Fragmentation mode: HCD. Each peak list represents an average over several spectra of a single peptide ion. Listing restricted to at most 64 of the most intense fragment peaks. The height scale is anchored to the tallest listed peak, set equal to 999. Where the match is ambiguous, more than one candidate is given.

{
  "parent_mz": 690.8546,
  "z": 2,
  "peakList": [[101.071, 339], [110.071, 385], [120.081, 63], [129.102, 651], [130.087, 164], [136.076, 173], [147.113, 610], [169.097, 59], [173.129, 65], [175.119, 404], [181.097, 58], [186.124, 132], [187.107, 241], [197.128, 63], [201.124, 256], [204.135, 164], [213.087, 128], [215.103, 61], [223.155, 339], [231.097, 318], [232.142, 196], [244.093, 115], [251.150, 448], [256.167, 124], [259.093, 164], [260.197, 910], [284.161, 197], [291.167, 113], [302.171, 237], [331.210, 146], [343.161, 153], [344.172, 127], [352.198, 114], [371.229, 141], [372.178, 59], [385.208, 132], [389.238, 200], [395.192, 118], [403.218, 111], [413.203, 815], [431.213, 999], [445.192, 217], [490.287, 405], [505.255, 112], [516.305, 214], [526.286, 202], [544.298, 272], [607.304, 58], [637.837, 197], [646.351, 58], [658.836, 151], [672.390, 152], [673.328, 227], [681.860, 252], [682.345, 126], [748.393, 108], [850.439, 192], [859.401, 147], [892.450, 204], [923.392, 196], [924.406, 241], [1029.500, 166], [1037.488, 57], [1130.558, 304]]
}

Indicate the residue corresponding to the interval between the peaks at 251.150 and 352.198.
Here the gap is 101.048, a match for threonine (T) with its residue mass of 101.048.

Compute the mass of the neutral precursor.
First m/z − 1.00728, then × 2: 1379.695 Da.

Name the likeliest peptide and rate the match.
HLTHGSPVNFSGK
Estimated probability: 99%

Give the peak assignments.
110.071 [imm H] | 120.081 [imm F] | 129.102 [y(1)-18] | 130.087 [y(1)-17] | 147.113 [y(1)] | 186.124 [y(2)-18] | 187.107 [y(2)-17] | 204.135 [y(2)] | 223.155 [a(2)] | 251.150 [b(2)] | 284.161 [SPV internal] | 291.167 [y(3)] | 352.198 [b(3)] | 682.345 [parent-17^2+] | 748.393 [y(7)] | 892.450 [y(9)] | 1130.558 [y(11)]

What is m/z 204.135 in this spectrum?
The peak at m/z 204.135 comes from y(2), that is, the last 2 residues (GK), charge 1+.

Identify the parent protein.
Serine hydroxymethyltransferase (glyA, P0A825), residues 126 to 138.

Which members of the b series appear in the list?
b2 and b3.